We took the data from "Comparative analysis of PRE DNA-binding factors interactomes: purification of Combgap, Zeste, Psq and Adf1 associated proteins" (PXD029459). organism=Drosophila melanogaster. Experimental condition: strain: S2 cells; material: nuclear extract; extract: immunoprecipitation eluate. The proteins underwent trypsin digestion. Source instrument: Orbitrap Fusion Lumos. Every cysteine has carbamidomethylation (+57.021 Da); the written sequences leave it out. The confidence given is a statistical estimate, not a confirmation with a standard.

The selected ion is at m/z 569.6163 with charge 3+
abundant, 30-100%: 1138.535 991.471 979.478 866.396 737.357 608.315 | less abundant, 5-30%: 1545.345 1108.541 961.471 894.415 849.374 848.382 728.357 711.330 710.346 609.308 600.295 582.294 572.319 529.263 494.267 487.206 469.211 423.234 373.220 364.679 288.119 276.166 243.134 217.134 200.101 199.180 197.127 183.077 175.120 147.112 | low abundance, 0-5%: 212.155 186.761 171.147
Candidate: AQTEGLQLEENAFTR
Conf.: 99%
Alternative assignments: -
Modifications: none; Elemental formula: C72H115N21O27; Precursor mass error: -0.0 ppm; Explained intensity: 65%; Cleavages seen: 11 of 14; Source protein: RuvB-like helicase 1 (pont, Q9VH07); Protein positions: 379-393; Species: Drosophila melanogaster; Neutral mass: 1705.827 Da; Residues whose order the peaks leave open: A1-Q2, T3-G5
Labelled peaks: [(737.357, "y6"), (866.396, "y7"), (979.478, "y8"), (608.315, "y5"), (423.234, "y3"), (582.294, "b6-H2O"), (200.101, "b2"), (276.166, "y2"), (728.357, "b7"), (494.267, "y4"), (849.374, "y7-NH3"), (711.330, "b7-NH3"), (600.295, "b6"), (710.346, "b7-H2O"), (848.382, "y7-H2O"), (961.471, "y8-H2O"), (243.134, "LE internal"), (487.206, "b5"), (183.077, "b2-NH3"), (469.211, "b5-H2O"), (175.120, "y1"), (288.119, "TEG internal")]